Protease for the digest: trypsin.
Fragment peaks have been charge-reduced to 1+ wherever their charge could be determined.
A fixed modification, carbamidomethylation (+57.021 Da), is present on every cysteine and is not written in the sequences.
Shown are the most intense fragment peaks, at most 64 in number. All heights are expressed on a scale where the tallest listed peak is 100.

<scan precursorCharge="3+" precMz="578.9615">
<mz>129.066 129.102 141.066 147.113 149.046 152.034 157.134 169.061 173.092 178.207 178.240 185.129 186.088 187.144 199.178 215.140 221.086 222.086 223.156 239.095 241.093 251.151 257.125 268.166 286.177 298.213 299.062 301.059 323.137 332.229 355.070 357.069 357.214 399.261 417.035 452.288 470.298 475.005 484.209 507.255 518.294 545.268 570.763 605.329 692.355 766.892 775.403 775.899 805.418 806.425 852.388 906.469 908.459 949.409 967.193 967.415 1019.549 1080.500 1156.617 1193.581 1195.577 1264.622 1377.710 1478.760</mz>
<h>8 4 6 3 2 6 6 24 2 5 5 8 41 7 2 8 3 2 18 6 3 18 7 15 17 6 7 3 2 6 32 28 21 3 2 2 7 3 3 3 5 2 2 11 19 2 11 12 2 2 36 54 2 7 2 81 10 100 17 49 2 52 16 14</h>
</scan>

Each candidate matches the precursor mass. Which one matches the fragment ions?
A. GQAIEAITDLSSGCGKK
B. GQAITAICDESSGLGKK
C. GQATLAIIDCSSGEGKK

Answer C: GQATLAIIDCSSGEGKK. Per candidate, the matched b and y ions number 6 for A, 10 for B and 16 for C.

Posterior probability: 99%
Ions assigned: y1 = 147.113 | y3 = 332.229 | y5 = 518.294 | y6 = 605.329 | y7 = 692.355 | y8 = 852.388 | y9 = 967.415 | y9^2 = 484.209 | y10 = 1080.500 | y11 = 1193.581 | y12 = 1264.622 | y13 = 1377.710 | y14 = 1478.760 | y15^2 = 775.403 | b2 = 186.088 | b3 = 257.125 | y1-H2O = 129.102 | y9-H2O = 949.409 | y15-NH3^2 = 766.892 | b2-NH3 = 169.061 | int. LA-CO = 157.134 | int. AT = 173.092 | int. LA = 185.129 | int. TL-CO = 187.144 | int. TL = 215.140 | int. ATL-H2O = 268.166 | int. ATL = 286.177 | int. LAI = 298.213 | int. ATLA = 357.214 | int. TLAI = 399.261 | y15^2+i = 775.899